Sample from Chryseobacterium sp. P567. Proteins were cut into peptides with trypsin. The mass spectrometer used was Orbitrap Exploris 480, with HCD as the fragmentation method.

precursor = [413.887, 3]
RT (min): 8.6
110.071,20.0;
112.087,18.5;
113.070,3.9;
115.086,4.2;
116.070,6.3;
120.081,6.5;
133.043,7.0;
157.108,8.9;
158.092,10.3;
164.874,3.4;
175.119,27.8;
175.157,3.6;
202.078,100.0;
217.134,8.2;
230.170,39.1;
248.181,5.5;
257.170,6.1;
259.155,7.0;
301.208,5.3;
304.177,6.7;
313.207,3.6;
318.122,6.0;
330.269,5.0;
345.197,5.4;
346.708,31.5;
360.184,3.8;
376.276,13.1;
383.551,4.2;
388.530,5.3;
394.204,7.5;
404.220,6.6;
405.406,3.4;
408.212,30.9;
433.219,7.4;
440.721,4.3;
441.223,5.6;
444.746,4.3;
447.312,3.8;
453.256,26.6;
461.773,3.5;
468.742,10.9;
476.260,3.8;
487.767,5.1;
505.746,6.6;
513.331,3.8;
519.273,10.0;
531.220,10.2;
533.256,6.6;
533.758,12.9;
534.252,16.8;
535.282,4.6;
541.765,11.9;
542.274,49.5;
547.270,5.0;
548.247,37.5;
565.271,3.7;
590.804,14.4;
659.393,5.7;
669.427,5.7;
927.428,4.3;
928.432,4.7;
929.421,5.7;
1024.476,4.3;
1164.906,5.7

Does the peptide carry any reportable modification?
Reportable modification: yes; a TMT 6/10/11-plex tag on K5 and carbamidomethylation on C6.

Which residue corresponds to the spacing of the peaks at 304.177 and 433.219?
A difference of 129.042 is observed; it matches glutamate (E), residue mass 129.043.

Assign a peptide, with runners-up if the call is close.
1. RFEDK[TMT6plex]C[Carbamidomethyl]R [firm, 99%]

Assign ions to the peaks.
imm. R-NH3 = 112.09, imm. F = 120.08, imm. C(cam) = 133.04, y1-H2O = 157.11, y1-NH3 = 158.09, y1 = 175.12, intact tag = 230.17, b2 = 304.18, y2-NH3 = 318.12, y3++ = 346.71, y4++ = 404.22, p-NH3+++ = 408.21, b3 = 433.22, b5-NH3++ = 444.75, b5++ = 453.26, y5++ = 468.74, b4-NH3 = 531.22, y6-NH3++ = 533.76, y6++ = 542.27, b4 = 548.25

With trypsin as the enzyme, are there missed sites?
2 missed, following R1 and K5.